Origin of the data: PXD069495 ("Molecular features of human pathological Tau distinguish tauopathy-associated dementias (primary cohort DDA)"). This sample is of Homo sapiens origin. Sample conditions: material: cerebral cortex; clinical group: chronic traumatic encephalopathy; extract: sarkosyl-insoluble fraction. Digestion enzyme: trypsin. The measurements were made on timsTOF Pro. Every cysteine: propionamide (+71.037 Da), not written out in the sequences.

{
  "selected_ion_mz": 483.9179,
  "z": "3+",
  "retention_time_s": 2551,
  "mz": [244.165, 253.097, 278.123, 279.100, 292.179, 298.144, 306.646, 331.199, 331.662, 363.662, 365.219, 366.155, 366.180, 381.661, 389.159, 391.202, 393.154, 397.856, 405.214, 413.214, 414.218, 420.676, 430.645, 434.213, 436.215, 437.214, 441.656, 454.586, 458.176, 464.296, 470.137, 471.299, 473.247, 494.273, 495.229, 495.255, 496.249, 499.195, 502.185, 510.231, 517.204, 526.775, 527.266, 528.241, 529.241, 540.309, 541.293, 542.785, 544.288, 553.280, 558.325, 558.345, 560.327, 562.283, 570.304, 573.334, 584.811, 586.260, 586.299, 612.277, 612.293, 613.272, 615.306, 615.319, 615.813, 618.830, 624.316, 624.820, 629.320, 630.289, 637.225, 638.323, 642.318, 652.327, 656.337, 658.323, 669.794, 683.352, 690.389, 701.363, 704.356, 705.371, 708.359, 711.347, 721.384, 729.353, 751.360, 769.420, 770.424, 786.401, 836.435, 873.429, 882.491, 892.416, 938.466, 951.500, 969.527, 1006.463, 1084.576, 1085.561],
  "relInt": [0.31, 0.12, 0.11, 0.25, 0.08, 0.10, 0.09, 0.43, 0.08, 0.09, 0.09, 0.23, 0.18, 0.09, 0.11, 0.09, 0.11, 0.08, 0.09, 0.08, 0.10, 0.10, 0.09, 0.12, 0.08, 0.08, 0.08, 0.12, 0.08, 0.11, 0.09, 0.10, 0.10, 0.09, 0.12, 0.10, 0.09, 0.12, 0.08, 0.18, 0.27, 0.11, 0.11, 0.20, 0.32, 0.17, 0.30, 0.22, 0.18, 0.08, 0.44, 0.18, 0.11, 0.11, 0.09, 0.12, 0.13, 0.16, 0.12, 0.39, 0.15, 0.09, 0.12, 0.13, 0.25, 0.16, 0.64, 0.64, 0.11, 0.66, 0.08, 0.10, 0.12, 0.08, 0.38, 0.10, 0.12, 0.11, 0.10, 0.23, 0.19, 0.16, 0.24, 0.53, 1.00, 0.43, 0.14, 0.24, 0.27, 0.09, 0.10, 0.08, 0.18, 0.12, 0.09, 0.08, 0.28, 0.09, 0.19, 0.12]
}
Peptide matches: {"LDHYTVYNLSPK": "very strong"}
PTMs: none
Matched intensity: 38%
Bond coverage: 9 of 11
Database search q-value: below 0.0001
From protein: Auxilin (DNAJC6, O75061)
Peptide ends: one end was not made by the enzyme
Order taken from the database: L1-H3
Annotation:
mz,ion
244.165,y2
306.646,b5-H2O++
331.199,y3
366.180,b3
495.229,b8-NH3++
517.204,int DHYT
529.241,b4
540.309,y5-H2O
541.293,y5-NH3
542.785,y9++
558.325,y5
612.277,b5-H2O
630.289,b5
652.327,b11++
701.363,a6
704.356,y6-NH3
711.347,b6-H2O
721.384,y6
729.353,b6
892.416,b7
1006.463,b8
1084.576,y9